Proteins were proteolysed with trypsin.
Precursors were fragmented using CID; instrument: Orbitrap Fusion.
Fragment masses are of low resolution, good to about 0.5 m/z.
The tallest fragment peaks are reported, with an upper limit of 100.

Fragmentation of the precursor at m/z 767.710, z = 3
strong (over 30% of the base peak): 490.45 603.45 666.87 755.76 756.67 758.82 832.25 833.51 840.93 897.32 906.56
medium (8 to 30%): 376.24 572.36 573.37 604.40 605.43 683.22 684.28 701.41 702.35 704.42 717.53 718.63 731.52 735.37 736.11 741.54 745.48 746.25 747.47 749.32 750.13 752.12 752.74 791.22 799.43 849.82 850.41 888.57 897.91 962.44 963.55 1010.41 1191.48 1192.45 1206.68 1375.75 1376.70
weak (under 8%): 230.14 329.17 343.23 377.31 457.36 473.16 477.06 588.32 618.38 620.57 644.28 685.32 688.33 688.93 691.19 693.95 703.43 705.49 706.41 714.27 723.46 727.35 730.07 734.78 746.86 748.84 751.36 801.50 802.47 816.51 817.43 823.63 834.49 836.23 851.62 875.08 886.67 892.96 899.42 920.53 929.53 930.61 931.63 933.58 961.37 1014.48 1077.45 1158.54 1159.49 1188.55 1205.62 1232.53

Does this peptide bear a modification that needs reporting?
The answer is yes: a TMT 6/10/11-plex tag on K18.

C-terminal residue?
Lysine (K)

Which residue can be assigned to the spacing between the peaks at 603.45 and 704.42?
Taking the difference yields 100.97, in agreement with threonine (T), residue mass 101.05.

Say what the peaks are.
y1 +K[TMT6plex] 376.24; y2 +N 490.45; y3 +I 603.45; y4 +T 704.42; y6 +DT 920.53; y9^2 +YGF 644.28; y10^2 +D 702.35; b6 745.48; b7 +G 802.47; b8 +P 899.42; b9 +D 1014.48; b13^2 748.84; b14^2 +T 799.43; b15^2 +T 849.82; b16^2 +I 906.56; b17^2 +N 963.55; y11-18^2 741.54; b6-18 727.35; b15-18^2 840.93; y1 isotope 377.31; y3 isotope 604.40; y4 isotope 705.49

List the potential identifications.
{"EAIHMYGPDYGFDTTINK[TMT6plex]": "99%"}